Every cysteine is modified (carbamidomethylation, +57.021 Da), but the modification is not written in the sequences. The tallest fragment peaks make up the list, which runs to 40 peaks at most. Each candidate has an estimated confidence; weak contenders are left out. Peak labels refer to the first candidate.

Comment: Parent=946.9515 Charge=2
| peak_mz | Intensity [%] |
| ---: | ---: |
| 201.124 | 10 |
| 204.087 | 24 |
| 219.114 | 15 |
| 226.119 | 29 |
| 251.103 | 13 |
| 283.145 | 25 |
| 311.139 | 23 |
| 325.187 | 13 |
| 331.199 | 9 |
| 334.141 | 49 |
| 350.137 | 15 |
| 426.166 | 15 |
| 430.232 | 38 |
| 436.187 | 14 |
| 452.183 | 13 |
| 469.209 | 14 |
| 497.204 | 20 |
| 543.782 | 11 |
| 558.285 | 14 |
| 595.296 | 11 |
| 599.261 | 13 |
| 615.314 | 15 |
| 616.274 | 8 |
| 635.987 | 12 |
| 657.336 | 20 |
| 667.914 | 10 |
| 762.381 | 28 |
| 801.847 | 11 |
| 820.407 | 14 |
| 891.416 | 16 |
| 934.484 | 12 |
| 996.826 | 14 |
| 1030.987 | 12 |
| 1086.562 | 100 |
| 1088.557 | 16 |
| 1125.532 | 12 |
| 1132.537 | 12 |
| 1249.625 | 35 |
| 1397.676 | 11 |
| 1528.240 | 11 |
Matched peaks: b2 = 219.114, int. PQ = 226.119, int. YF-CO = 283.145, int. YF = 311.139, int. PQV = 325.187, b3 = 334.141, int. ADY = 350.137, int. DYF = 426.166, y4 = 430.232, a4 = 469.209, b4 = 497.204, y11++ = 543.782, y6 = 558.285, y7 = 615.314, y8 = 762.381, y11 = 1086.562, y12 = 1249.625
Proposed peptides:
1. FADYFYPQVFGGAPADK - 0.99
Calculated mass: 1891.8781 Da | Precursor mass error: +5.5 ppm | Matched intensity: 61% | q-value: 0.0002 | Protein: Glutathione S-transferase 1-1 (LOC113514916, Q964D6) | Protein positions: 110-126 | Measured neutral mass: 1891.888 Da | Residues whose order the peaks leave open: F1-A2, P7-V9, G12-A13, P14-K17

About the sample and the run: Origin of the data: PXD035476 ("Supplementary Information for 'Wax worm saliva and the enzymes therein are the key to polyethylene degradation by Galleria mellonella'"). Sample source (organism): Galleria mellonella. Recorded for this sample: material: saliva; time: larva; medium: beeswax. Protease used: trypsin. For these measurements the instrument was Q Exactive HF.